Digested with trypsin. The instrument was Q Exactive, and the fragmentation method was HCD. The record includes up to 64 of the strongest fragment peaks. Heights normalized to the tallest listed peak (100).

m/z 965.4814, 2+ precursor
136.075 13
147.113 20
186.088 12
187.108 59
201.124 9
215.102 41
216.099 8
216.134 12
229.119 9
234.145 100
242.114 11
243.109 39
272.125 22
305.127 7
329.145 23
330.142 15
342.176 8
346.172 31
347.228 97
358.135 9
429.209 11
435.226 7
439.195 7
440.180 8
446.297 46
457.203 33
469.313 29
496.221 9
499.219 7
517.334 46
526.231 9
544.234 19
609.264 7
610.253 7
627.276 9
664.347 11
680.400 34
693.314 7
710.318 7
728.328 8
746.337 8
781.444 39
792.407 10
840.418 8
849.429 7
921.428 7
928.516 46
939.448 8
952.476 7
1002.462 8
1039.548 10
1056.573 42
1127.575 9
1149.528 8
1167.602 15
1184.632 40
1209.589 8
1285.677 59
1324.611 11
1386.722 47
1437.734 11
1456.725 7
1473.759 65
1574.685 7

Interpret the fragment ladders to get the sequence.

The 2+ precursor ion, m/z 965.4814, has neutral mass 1928.948 Da.

y series (read from the C-terminus; start 19.018, water plus a proton):
y1 147.113: +128.095 = K
y2 234.145: +87.032 = S
y3 347.228: +113.083 = L/I
y4 446.297: +99.069 = V
y5 517.334: +71.037 = A
y6 680.400: +163.066 = Y
y7 781.444: +101.044 = T
y8 928.516: +147.072 = F
y9 1056.573: +128.057 = Q
y10 1184.632: +128.059 = Q
y11 1285.677: +101.045 = T
y12 1386.722: +101.045 = T
y13 1473.759: +87.037 = S
Remainder from the last y ion to MH+: 456.20 = unidentified residues

Series: b; read from: N-terminus; start: a proton (1.007):
b2 215.102: +214.095 = maybe D + V; order not shown
b3 272.125: +57.023 = G
b4 329.145: +57.020 = G
b5 457.203: +128.058 = Q
b6 544.234: +87.031 = S
b8 746.337: +202.103 = possibly T + T
b? 1149.528: +403.191 = unidentified residues

Sequence with mass gaps: <214.095>GGQSTTQQFTYAVLSK. L stands for leucine or isoleucine, which have the same mass.

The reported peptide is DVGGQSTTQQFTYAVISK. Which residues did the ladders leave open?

Gap 214.095 -> DV (214.095)
Peptide mass: 1928.948 Da (calculated).

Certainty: confident, 99%
Peak annotations: 147.113 = y1 +K, 234.145 = y2 +S, 347.228 = y3 +I, 446.297 = y4 +V, 517.334 = y5 +A, 680.400 = y6 +Y, 781.444 = y7 +T, 928.516 = y8 +F, 1056.573 = y9 +Q, 1184.632 = y10 +Q, 1285.677 = y11 +T, 1386.722 = y12 +T, 1473.759 = y13 +S, 215.102 = b2 +DV, 272.125 = b3 +G, 329.145 = b4 +G, 457.203 = b5 +Q, 544.234 = b6 +S, 746.337 = b8 +TT, 1149.528 = b11 +QQF, 216.134 = y2-H2O, 1039.548 = y9-NH3, 1167.602 = y10-NH3, 1456.725 = y13-NH3, 792.407 = y14-H2O(2+), 849.429 = y16-H2O(2+), 439.195 = b5-H2O, 440.180 = b5-NH3, 526.231 = b6-H2O, 627.276 = b7-H2O, 728.328 = b8-H2O, 187.108 = a2, 429.209 = a5, 186.088 = int. GQ, 201.124 = int. IS, 216.099 = int. QS, 243.109 = int. GGQ, 330.142 = int. GGQS, 342.176 = int. VGGQ, 435.226 = int. TYAV, 136.075 = imm. Y